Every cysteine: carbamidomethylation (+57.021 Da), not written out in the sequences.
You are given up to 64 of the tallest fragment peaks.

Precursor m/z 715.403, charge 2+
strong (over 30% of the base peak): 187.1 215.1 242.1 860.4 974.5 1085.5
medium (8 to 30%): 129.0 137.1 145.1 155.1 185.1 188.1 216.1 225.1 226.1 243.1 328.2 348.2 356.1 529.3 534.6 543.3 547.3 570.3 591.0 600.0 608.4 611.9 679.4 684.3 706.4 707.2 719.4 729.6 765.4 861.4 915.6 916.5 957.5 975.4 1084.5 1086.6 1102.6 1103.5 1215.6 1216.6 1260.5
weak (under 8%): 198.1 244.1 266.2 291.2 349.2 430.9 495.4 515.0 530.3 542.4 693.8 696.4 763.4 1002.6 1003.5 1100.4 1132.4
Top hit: TIIQNPTDQQK[+8.0142]K[+8.0142] (prob. 0.99)
Modifications: a heavy SILAC label on K11 and a heavy SILAC label on K12; Chemical formula: C48[13C]12H104N14[15N]4O21; Protein match: Proliferation-associated protein 2G4 (PA2G4, Q9UQ80); Position in protein: 200-211; Taxon: Homo sapiens
Fragment annotation:
y1-H2O	137.1
y1	155.1
a2	187.1
b2-NH3	198.1
b2	215.1
y2	291.2
b3	328.2
y7²⁺	430.9
y4-H2O	529.3
a5	542.4
y4	547.3
b5	570.3
y10²⁺	608.4
prec-H2O²⁺	706.4
y6	763.4
y7	860.4
y7 M+1	861.4
y8-NH3	957.5
y8	974.5
y8 M+1	975.4
y9-H2O	1084.5
y9-NH3	1085.5
y9-NH3 M+1	1086.6
y9	1102.6
y9 M+1	1103.5
y10	1215.6
y10 M+1	1216.6

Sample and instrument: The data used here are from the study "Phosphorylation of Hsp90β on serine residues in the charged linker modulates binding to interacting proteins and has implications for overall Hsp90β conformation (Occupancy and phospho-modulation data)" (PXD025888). Sample organism: Homo sapiens. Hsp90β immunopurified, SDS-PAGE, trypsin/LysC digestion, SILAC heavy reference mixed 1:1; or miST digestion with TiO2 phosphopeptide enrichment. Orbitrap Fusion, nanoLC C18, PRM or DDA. The mass spectrometer was Orbitrap Fusion. Low-resolution MS/MS; allow 0.5 m/z on fragment masses.